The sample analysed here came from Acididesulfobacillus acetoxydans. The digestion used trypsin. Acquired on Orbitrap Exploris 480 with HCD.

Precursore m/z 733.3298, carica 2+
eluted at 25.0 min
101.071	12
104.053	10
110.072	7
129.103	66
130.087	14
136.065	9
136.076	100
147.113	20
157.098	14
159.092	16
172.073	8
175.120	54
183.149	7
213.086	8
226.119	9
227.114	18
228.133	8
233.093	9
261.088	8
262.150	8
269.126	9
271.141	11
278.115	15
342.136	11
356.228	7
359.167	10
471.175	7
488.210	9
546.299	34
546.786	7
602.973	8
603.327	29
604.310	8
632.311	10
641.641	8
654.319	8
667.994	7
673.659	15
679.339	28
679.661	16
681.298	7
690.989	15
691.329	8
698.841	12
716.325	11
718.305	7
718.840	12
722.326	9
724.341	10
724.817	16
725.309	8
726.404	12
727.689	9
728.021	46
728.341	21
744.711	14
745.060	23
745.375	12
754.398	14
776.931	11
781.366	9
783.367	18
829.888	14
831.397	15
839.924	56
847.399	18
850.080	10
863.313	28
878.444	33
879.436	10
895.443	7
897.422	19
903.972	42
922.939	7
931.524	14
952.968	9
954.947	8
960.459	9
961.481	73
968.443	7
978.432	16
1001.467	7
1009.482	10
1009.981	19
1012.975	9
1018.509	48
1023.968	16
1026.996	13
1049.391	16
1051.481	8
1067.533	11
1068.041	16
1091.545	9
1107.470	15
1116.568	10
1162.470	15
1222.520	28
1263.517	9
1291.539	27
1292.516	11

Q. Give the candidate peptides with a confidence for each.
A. SRDEMDEWLER (prob. 99%)

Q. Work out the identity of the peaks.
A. 104.053 M immonium, 159.092 W immonium, 175.120 y1, 227.114 b2-NH3, 342.136 b3-NH3, 359.167 b3, 471.175 b4-NH3, 488.210 b4, 603.327 y4, 681.298 y10-NH3++, 724.817 precursor-NH3++, 847.399 y6, 863.313 b7, 978.432 y7, 1049.391 b8, 1107.470 y8, 1162.470 b9, 1222.520 y9, 1291.539 b10

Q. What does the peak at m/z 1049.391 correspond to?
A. The m/z 1049.391 peak is b8, meaning the first 8 residues (SRDEMDEW), charge 1+.